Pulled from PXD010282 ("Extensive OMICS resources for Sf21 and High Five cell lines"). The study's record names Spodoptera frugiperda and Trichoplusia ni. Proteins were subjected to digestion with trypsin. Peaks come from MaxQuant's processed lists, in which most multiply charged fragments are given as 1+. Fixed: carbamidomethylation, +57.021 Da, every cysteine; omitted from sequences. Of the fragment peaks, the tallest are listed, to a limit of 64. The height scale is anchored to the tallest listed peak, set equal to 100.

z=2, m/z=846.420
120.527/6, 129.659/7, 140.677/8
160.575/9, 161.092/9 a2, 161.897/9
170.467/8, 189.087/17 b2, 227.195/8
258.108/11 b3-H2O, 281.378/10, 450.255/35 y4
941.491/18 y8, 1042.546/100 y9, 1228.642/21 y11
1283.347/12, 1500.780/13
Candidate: TSSTSSVTYTQVTTTK
Reliability: probable
Modified residues: none
Elemental formula: C70H118N18O30
Share of listed intensity explained: 70%
Measured neutral mass: 1690.825 Da
Order not shown by the fragments: T1-S2, S3-S5, S6-V7, Y9-V12, T13-K16